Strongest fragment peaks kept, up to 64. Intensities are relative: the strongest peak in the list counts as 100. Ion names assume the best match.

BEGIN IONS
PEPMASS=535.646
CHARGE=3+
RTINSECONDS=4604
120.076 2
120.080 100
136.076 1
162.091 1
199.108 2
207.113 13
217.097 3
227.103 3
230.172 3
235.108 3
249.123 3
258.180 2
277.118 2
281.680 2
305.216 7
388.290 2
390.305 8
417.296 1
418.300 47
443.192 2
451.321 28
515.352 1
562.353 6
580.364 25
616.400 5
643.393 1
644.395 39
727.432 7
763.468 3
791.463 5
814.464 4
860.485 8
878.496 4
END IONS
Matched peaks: 451.321 [y1 +K[+304.2071]], 580.364 [y2 +E], 727.432 [y3 +F], 814.464 [y4 +S], 418.300 [b1 +[+304.2071]-L], 515.352 [b2 +P], 644.395 [b3 +E], 791.463 [b4 +F], 878.496 [b5 +S], 562.353 [y2-H2O], 281.680 [y2-H2O²⁺], 860.485 [b5-H2O], 390.305 [a1], 616.400 [a3], 763.468 [a4], 199.108 [internal-PE-CO], 207.113 [internal-FS-CO], 217.097 [internal-FS-H2O], 227.103 [internal-PE], 235.108 [internal-FS], 249.123 [internal-EF-CO], 277.118 [internal-EF], 120.080 [immonium F], 305.216 [intact tag]
Best hit: [+304.2071]-LPEFSFEK[+304.2071]
Match probability: 0.99
Theoretical neutral mass: 1603.9107 Da | Backbone bonds with an ion: 7 of 7 | Source protein: Endoplasmic reticulum junction formation protein lunapark (LNPK, Q9C0E8) | Residues: 317-324 | Species: Homo sapiens

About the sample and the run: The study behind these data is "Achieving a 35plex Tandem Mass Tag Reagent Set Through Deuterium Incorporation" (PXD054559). Species: Homo sapiens. Recorded for this sample: material: cells. The digest was prepared with trypsin. Fragmentation was carried out by HCD.